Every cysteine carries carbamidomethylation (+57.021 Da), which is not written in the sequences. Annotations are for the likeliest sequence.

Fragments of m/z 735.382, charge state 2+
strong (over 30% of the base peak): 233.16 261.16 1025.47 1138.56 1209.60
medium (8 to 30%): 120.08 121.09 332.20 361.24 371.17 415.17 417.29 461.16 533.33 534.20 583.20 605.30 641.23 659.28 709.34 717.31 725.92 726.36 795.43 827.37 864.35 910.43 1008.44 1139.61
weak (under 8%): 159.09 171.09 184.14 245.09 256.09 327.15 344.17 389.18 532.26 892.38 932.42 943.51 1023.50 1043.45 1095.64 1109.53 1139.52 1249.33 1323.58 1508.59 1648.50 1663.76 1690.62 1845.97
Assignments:
F immonium: 120.08
a2: 233.16
b2: 261.16
b3: 332.20
y3: 361.24
y5: 533.33
y11^2: 605.30
y7: 795.43
y8: 910.43
y9-NH3: 1008.44
y9: 1025.47
b10: 1109.53
y10: 1138.56
y11: 1209.60
Putative peptide: FLAIDDFDTATIK (99%)
Monoisotopic mass: 1468.7450 Da
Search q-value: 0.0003
Observed mass: 1468.749 Da
Order taken from the database: F1-L2, F7-D8, T9-A10, T11-K13

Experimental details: The sample was taken from Arabidopsis thaliana. Protein digestion was performed with trypsin. Run on TripleTOF 5600.